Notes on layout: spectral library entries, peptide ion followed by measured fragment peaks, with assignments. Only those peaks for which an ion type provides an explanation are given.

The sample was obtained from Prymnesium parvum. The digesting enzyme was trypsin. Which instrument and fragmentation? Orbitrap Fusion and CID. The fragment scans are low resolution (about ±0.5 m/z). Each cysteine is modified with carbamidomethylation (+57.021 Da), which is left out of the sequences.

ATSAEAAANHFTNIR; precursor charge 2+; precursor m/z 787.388
313.2 10 b4-H2O
331.2 23 b4
503.3 9 y4
513.3 12 b6-H2O or y9-H2O²⁺
655.3 10 b8-H2O
769.4 88 y6-H2O or b9-H2O
778.4 100 p-H2O²⁺
901.4 26 y7
972.4 38 y8
1043.4 12 y9
1071.4 10 b11
1114.6 14 y10
1243.6 30 y11
Confidence: high

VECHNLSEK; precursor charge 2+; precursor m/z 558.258
201.1 21 a2
229.2 18 b2
363.2 18 y3
389.2 14 b3
435.2 16 y7-H2O²⁺
444.2 100 y7²⁺
458.3 22 y4-H2O
508.7 12 y8²⁺
526.3 15 b4
549.2 61 p-H2O²⁺
590.2 20 y5
727.4 31 y6
753.4 18 b6
887.4 58 y7
969.4 24 b8
1016.6 9 y8
Confidence: high

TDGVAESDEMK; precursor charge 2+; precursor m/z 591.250
217.1 20 b2
274.1 40 b3
345.2 72 a4
355.2 21 b4-H2O
373.2 78 b4
374.1 26 b4 13C
390.2 17 y3-NH3
426.2 23 b5-H2O
427.3 9 b5-H2O 13C
444.1 13 b5
522.2 9 y4
573.2 16 b6
609.3 30 y5
738.3 27 y6
809.4 100 y7
965.5 11 y9
Confidence: high